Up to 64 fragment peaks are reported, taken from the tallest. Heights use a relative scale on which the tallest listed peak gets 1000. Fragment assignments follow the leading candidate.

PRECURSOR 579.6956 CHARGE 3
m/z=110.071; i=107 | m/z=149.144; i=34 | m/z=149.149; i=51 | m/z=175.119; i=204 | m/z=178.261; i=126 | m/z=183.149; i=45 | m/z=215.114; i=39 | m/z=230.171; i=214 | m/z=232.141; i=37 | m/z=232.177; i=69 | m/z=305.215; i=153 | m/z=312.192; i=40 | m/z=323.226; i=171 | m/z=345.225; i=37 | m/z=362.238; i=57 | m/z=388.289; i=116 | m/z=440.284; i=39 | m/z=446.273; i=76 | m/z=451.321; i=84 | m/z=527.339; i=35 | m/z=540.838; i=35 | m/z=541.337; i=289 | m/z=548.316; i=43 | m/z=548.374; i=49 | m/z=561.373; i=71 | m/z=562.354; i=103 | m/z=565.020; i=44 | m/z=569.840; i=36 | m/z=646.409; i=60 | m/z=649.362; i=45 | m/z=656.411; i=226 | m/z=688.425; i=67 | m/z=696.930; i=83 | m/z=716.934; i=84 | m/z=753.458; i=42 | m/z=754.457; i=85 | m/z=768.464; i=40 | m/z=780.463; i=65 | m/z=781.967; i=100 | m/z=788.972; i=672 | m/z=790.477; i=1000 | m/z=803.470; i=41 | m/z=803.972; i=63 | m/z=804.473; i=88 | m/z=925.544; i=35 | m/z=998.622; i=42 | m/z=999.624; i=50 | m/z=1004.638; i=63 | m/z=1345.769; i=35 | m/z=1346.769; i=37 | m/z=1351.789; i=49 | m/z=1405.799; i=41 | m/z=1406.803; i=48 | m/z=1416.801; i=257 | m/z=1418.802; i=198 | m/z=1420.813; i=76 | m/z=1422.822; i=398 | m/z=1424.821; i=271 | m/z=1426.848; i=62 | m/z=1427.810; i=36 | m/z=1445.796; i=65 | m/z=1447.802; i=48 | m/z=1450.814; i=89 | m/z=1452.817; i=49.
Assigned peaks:
ion	m/z
y1	175.119
y2-NH3	215.114
y2	232.141
whole tag	305.215
y3	345.225
b1	362.238
y4	446.273
b4(2+)	541.337
b2	548.316
b6(2+)	646.409
b3	649.362
y6	656.411
y9(2+)	688.425
b7(2+)	696.930
Possible identities: {"[TMTpro]-GWTK[TMTpro]PITIGR": "99%"}
Mods: a TMTpro tag on the N-terminus and a TMTpro tag on K4 | Formula: C68[13C]14H135N17[15N]4O19 | Theoretical neutral mass: 1736.0594 Da | Explained intensity: 20% | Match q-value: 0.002 | From protein: Isocitrate dehydrogenase [NADP], mitochondrial (Idh2, P54071) | Order not shown by the fragments: P5-I6

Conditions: Organism: Mus musculus. Sample conditions: material: heart. Proteolytic enzyme: trypsin. Recorded with HCD fragmentation (instrument: Orbitrap Fusion Lumos).